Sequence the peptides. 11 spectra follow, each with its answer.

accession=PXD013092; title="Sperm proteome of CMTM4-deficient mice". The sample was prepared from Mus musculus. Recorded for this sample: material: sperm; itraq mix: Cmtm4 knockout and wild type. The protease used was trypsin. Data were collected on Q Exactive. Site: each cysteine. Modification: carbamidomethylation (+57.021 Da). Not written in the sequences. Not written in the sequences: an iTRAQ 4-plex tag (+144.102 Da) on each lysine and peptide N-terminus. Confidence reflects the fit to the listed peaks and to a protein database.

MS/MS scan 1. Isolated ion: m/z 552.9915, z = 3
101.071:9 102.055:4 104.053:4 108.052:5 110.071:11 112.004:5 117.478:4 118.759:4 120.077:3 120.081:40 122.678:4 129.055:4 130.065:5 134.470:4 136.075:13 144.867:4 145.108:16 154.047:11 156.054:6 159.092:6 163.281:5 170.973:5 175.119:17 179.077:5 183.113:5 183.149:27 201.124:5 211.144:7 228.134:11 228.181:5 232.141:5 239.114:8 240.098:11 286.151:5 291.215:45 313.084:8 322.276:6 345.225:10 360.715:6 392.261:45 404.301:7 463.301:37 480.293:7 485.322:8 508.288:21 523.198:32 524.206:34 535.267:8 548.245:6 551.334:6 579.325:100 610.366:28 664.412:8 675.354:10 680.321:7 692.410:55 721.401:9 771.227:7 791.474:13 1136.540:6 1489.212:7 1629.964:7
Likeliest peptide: SLYALVQQFATK, probability 99%
Error: +2.2 ppm
Share of listed intensity explained: 59%
Backbone bonds with an ion: 10 of 11
Fragment ions:
- 579.325: b4
- 692.410: b5
- 392.261: y2
- 291.215: y1
- 120.081: F immonium
- 463.301: y3
- 610.366: y4
- 508.288: b3
- 145.108: whole tag
- 791.474: b6
- 136.075: Y immonium
- 228.134: int VQ
- 345.225: b2
- 721.401: y5-NH3
- 101.071: Q immonium
- 664.412: a5
- 480.293: a3
- 360.715: y5-H2O++
- 551.334: a4
- 232.141: b1

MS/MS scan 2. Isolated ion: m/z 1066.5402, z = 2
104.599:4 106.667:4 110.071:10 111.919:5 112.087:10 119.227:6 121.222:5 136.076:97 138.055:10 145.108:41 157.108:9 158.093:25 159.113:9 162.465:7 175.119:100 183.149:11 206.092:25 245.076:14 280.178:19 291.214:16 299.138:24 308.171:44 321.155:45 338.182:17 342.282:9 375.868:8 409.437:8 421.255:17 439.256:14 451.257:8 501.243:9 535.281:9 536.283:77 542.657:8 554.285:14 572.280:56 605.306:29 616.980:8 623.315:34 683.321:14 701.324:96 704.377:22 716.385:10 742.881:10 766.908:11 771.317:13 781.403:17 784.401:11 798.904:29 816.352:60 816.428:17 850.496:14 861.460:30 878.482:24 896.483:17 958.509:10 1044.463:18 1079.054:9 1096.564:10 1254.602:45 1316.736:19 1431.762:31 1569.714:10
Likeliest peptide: YLDSVRPLLDDEAYYR, probability 99%
Error: -2.3 ppm
Share of listed intensity explained: 78%
Backbone bonds with an ion: 12 of 15
Fragment ions:
- 175.119: y1
- 136.076: Y immonium
- 701.324: y5
- 536.283: b3
- 816.352: y6
- 572.280: y4
- 1254.602: y10
- 321.155: y2-NH3
- 308.171: b1
- 145.108: whole tag
- 623.315: b4
- 1431.762: b11
- 861.460: b6-NH3
- 605.306: b4-H2O
- 798.904: y13++
- 158.093: y1-NH3
- 878.482: b6
- 704.377: b5-H2O
- 1316.736: b10
- 280.178: a1
- 1044.463: y8
- 421.255: b2
- 816.428: b13++
- 338.182: y2
- 554.285: int PLLDD
- 439.256: int PLLD
- 683.321: y5-H2O
- 245.076: int DE
- 112.087: R-NH3 immonium
- 958.509: b7-NH3
- 716.385: b11++
- 157.108: y1-H2O
- 501.243: y3

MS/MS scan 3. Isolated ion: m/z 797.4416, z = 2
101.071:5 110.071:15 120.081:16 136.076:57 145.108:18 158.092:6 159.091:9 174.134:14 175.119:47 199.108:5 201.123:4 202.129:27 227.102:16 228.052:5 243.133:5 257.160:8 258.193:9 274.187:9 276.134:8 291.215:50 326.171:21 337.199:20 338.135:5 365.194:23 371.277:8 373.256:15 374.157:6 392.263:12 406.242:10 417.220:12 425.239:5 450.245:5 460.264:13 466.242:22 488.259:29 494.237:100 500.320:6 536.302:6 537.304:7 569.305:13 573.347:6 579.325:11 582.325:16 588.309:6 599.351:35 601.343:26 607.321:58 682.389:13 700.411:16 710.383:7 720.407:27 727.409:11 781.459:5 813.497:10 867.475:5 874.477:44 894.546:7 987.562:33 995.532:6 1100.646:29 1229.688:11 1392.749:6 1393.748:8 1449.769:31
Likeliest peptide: GYELLFQPEVVR, probability 99%
Error: +0.1 ppm
Share of listed intensity explained: 69%
Backbone bonds with an ion: 10 of 11
Fragment ions:
- 494.237: b3
- 607.321: b4
- 136.076: Y immonium
- 175.119: y1
- 874.477: y7
- 599.351: y5
- 987.562: y8
- 1100.646: y9
- 720.407: b5
- 202.129: b1
- 365.194: b2
- 466.242: a3
- 326.171: int PEV
- 337.199: a2
- 145.108: whole tag
- 227.102: int PE
- 582.325: y5-NH3
- 120.081: F immonium
- 373.256: y3
- 174.134: a1
- 579.325: a4
- 727.409: y6
- 1229.688: y10
- 274.187: y2
- 257.160: y2-NH3
- 1393.748: y11 iso1
- 276.134: int FQ
- 710.383: y6-NH3
- 995.532: b7
- 1392.749: y11
- 158.092: y1-NH3
- 867.475: b6
- 243.133: int EL
- 199.108: int PE-CO
- 425.239: int PEVV
- 101.071: Q immonium

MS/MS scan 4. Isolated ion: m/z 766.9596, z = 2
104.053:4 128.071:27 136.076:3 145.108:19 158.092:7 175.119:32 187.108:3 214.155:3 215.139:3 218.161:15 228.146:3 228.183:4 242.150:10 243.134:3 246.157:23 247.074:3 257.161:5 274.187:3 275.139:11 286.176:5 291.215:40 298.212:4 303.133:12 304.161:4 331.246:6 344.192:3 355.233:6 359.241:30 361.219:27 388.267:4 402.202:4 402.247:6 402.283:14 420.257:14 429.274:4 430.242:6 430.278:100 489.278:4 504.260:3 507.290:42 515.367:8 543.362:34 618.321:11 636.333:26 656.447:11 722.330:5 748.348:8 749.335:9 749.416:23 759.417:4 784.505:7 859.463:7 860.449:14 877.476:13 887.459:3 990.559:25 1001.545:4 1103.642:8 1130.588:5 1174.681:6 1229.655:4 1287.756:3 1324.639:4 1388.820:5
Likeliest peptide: TLAILQIESEK, probability 99%
Error: -1.2 ppm
Share of listed intensity explained: 70%
Backbone bonds with an ion: 10 of 10
Fragment ions:
- 430.278: b3
- 507.290: y3
- 291.215: y1
- 543.362: b4
- 359.241: b2
- 636.333: y4
- 990.559: y7
- 246.157: b1
- 749.416: y5
- 145.108: whole tag
- 218.161: a1
- 402.283: a3
- 860.449: y6-NH3
- 420.257: y2
- 877.476: y6
- 656.447: b5
- 618.321: y4-H2O
- 242.150: int LQ
- 515.367: a4
- 1103.642: y8
- 859.463: y6-H2O
- 784.505: b6
- 1174.681: y9
- 331.246: a2
- 402.247: y2-H2O
- 355.233: int ILQ
- 298.212: int LAI
- 489.278: y3-H2O
- 215.139: int IE-CO
- 274.187: y1-NH3
- 243.134: int IE
- 214.155: int LQ-CO
- 1287.756: y10

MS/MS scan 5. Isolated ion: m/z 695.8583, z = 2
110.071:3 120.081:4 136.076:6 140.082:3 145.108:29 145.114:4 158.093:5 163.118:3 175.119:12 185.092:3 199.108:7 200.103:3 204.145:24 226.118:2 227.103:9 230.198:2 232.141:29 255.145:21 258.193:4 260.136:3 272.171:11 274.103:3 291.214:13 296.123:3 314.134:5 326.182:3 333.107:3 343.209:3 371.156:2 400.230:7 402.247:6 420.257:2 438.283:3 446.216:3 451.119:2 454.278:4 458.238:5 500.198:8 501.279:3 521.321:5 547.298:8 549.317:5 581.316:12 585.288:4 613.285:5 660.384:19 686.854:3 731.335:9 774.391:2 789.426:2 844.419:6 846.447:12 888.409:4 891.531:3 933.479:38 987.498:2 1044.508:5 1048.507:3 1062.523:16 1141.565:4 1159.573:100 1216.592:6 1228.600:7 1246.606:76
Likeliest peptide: SPESGELFGAPR, probability 99%
Error: +0.7 ppm
Share of listed intensity explained: 69%
Backbone bonds with an ion: 11 of 11
Fragment ions:
- 1159.573: y11
- 933.479: y9
- 232.141: b1
- 145.108: whole tag
- 204.145: a1
- 255.145: y2-NH3
- 660.384: y6
- 1062.523: y10
- 175.119: y1
- 846.447: y8
- 272.171: y2
- 227.103: int PE
- 731.335: b6
- 547.298: y5
- 500.198: int PESGE
- 400.230: y4
- 199.108: int PE-CO
- 1216.592: b11
- 844.419: b7
- 1044.508: y10-H2O
- 458.238: b3
- 613.285: int PESGEL
- 158.093: y1-NH3
- 314.134: int PES
- 120.081: F immonium
- 1141.565: y11-H2O
- 343.209: y3
- 686.854: prec-H2O++
- 274.103: int ESG
- 1048.507: b9
- 326.182: y3-NH3
- 296.123: int PES-H2O
- 226.118: int GAP
- 789.426: y7
- 371.156: int PESG

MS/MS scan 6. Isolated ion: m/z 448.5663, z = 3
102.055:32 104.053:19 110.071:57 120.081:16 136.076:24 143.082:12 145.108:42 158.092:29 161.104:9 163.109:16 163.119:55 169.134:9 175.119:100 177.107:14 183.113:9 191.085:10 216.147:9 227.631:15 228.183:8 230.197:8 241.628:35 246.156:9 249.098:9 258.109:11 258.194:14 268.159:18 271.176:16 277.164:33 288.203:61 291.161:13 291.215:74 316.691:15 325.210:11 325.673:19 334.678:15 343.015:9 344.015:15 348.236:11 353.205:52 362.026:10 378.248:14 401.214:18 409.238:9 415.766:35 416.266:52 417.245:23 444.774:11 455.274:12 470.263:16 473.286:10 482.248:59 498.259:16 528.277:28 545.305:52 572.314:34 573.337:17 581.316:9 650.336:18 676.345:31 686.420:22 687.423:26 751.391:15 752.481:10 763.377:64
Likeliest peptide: AHEVSMQELR, probability 99%
Error: -1.1 ppm
Share of listed intensity explained: 53%
Backbone bonds with an ion: 9 of 9
Fragment ions:
- 175.119: y1
- 763.377: y6
- 288.203: y2
- 482.248: b3
- 110.071: H immonium
- 353.205: b2
- 545.305: y4
- 145.108: whole tag
- 241.628: b3++
- 102.055: E immonium
- 676.345: y5
- 158.092: y1-NH3
- 528.277: y4-NH3
- 417.245: y3
- 325.673: b5-H2O++
- 104.053: M immonium
- 650.336: b5-H2O
- 271.176: y2-NH3
- 334.678: b5++
- 177.107: b2++
- 291.161: b4++
- 258.109: int QE
- 325.210: a2
- 216.147: b1
- 581.316: b4

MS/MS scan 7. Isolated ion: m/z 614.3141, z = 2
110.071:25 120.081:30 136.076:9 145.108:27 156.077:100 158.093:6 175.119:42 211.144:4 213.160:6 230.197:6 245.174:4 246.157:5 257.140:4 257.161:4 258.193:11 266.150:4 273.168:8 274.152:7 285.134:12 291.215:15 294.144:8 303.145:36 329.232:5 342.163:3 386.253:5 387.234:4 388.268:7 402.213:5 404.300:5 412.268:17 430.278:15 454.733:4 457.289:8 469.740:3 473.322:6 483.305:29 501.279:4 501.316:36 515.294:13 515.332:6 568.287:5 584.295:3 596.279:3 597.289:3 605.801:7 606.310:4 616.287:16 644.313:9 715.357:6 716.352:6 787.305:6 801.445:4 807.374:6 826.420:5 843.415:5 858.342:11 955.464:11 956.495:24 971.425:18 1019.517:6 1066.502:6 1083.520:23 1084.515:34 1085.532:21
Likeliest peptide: QEQNYFVR, probability 99%
Error: -2.4 ppm
Share of listed intensity explained: 22%
Backbone bonds with an ion: 5 of 7
Fragment ions:
- 175.119: y1
- 120.081: F immonium
- 145.108: whole tag
- 955.464: y7
- 644.313: b4
- 136.076: Y immonium
- 273.168: b1
- 605.801: prec-NH3++
- 158.093: y1-NH3
- 807.374: b5
- 826.420: y6
- 402.213: b2
- 245.174: a1
- 257.161: y2-NH3

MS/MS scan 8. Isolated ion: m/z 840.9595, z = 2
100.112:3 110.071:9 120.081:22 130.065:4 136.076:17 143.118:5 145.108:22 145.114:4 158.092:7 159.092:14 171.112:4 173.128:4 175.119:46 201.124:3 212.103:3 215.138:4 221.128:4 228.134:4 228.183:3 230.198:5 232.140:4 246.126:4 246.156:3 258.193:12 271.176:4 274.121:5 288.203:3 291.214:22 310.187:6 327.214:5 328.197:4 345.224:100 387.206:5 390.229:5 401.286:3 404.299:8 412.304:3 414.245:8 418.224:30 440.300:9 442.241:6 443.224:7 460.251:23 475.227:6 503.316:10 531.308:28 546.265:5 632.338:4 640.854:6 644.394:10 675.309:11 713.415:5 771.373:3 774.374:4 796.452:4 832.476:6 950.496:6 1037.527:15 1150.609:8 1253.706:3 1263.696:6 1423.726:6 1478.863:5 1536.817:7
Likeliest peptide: LCLISTFLEDGIR, probability 99%
Error: +0.4 ppm
Share of listed intensity explained: 69%
Backbone bonds with an ion: 10 of 12
Fragment ions:
- 345.224: y3
- 175.119: y1
- 418.224: b2
- 531.308: b3
- 460.251: y4
- 145.108: whole tag
- 120.081: F immonium
- 1037.527: y9
- 258.193: b1
- 644.394: b4
- 503.316: a3
- 1150.609: y10
- 443.224: y4-NH3
- 158.092: y1-NH3
- 1423.726: y12
- 442.241: y4-H2O
- 950.496: y8
- 832.476: b6
- 1263.696: y11
- 274.121: int CL
- 143.118: int GI-CO
- 390.229: a2
- 327.214: y3-H2O
- 230.198: a1
- 713.415: b5-H2O
- 387.206: int CLI
- 171.112: int GI
- 328.197: y3-NH3
- 246.126: int CL-CO
- 271.176: y2-NH3
- 173.128: int IS-CO
- 288.203: y2
- 201.124: int IS

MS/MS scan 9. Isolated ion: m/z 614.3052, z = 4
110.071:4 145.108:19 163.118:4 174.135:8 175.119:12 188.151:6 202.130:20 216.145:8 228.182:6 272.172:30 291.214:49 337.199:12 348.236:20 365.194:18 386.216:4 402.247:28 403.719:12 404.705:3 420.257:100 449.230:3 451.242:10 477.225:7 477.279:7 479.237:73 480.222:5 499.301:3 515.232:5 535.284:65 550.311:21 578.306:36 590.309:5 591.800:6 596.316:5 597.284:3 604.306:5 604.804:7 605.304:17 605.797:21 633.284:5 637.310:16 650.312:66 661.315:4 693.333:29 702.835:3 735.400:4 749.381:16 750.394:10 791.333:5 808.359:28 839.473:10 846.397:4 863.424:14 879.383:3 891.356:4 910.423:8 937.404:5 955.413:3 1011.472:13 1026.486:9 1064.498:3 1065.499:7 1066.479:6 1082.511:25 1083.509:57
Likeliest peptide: VTHETSAHEGQTEAPSIDEK, probability 90%
Error: +0.1 ppm
Share of listed intensity explained: 27%
Backbone bonds with an ion: 6 of 19
Fragment ions:
- 420.257: y2
- 535.284: y3
- 291.214: y1
- 402.247: y2-H2O
- 145.108: whole tag
- 110.071: H immonium
- 735.400: y5
- 661.315: b11++
- 597.284: b10++
- 702.835: b12-H2O++

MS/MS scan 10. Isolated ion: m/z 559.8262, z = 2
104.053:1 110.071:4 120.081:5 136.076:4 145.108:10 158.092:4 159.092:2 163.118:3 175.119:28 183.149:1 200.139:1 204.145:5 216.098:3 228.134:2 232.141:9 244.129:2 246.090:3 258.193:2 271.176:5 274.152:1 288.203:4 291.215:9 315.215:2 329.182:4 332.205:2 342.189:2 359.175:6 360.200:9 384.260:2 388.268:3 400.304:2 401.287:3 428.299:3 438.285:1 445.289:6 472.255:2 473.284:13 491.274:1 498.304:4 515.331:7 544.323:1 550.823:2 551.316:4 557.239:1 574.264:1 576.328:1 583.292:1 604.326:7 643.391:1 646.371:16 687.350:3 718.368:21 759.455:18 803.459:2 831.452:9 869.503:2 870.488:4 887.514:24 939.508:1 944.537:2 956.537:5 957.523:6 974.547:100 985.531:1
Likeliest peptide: SQLMNLIR, probability 99%
Error: -1.9 ppm
Share of listed intensity explained: 57%
Backbone bonds with an ion: 7 of 7
Fragment ions:
- 175.119: y1
- 887.514: y7
- 718.368: b5
- 759.455: y6
- 646.371: y5
- 473.284: b3
- 145.108: whole tag
- 360.200: b2
- 232.141: b1
- 831.452: b6
- 604.326: b4
- 515.331: y4
- 359.175: int LMN
- 445.289: a3
- 204.145: a1
- 271.176: y2-NH3
- 551.316: prec-NH3++
- 158.092: y1-NH3
- 870.488: y7-NH3
- 288.203: y2
- 498.304: y4-NH3
- 246.090: int MN
- 401.287: y3
- 550.823: prec-H2O++
- 332.205: a2
- 944.537: b7
- 384.260: y3-NH3
- 228.134: int NL
- 803.459: a6
- 342.189: b2-H2O
- 104.053: M immonium
- 200.139: int NL-CO
- 576.328: a4

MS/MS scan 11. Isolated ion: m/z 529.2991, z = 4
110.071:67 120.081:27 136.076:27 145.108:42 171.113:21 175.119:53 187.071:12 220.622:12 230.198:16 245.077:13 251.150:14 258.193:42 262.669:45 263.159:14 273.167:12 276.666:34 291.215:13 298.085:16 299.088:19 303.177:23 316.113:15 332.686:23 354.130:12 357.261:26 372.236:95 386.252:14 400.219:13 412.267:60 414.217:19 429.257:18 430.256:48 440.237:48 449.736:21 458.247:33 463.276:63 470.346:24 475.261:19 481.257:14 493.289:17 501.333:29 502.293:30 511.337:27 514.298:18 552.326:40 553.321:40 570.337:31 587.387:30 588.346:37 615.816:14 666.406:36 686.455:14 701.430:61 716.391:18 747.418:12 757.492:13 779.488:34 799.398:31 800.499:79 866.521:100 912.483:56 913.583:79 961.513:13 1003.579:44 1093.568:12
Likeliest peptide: LNPTLADELHSLLIHQR, probability 99%
Error: -4.4 ppm
Share of listed intensity explained: 40%
Backbone bonds with an ion: 12 of 16
Fragment ions:
- 866.521: y7
- 372.236: b2
- 110.071: H immonium
- 175.119: y1
- 440.237: y3
- 1003.579: y8
- 145.108: whole tag
- 258.193: b1
- 553.321: y4
- 552.326: b4-H2O
- 666.406: y5
- 779.488: y6
- 570.337: b4
- 502.293: y8++
- 303.177: y2
- 716.391: y12++
- 493.289: y8-H2O++
- 230.198: a1
- 316.113: int ADE
- 220.622: y3++